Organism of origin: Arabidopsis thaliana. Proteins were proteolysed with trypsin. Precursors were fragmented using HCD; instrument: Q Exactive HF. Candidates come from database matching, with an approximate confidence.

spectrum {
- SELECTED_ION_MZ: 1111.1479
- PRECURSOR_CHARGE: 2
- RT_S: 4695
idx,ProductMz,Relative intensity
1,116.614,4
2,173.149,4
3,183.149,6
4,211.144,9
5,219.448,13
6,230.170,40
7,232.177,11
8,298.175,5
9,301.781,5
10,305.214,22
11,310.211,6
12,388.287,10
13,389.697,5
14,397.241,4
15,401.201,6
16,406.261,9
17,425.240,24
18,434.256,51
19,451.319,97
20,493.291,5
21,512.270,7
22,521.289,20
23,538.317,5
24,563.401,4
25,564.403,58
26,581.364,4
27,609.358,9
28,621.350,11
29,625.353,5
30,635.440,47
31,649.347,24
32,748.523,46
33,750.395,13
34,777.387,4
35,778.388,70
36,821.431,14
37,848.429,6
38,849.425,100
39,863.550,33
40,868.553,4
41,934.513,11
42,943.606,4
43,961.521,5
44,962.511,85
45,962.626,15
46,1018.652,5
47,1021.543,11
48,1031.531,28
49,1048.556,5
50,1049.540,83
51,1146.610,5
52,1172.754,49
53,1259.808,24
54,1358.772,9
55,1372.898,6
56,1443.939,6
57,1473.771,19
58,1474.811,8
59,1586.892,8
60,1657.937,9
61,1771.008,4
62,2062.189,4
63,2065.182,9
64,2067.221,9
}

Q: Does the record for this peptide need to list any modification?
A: Yep: a TMTpro tag on the N-terminus and a TMTpro tag on K15.

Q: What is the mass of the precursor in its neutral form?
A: By the relation M = (m/z − 1.00728) × 2, M is 2220.281 Da.

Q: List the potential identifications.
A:
* [TMTpro]-ESQEALSPLVDLALK[TMTpro] (99%)

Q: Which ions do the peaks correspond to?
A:
183.15 → int(PL-CO)
211.14 → int(PL)
298.18 → int(LSP)
305.21 → tag ion
310.21 → int(PLV)
397.24 → int(SPLV)
401.20 → int(EALS)
406.26 → a1
425.24 → int(PLVD)
434.26 → b1
451.32 → y1
493.29 → a2
521.29 → b2
564.40 → y2
609.36 → int(PLVDLA)
621.35 → a3
635.44 → y3
649.35 → b3
748.52 → y4
750.40 → a4
778.39 → b4
821.43 → a5
849.43 → b5
863.55 → y5
934.51 → a6
962.51 → b6
962.63 → y6
1021.54 → a7
1031.53 → b7-H2O
1049.54 → b7
1172.75 → y8
1473.77 → b11

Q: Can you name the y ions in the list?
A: y1, y2, y3, y4, y5, y6 and y8.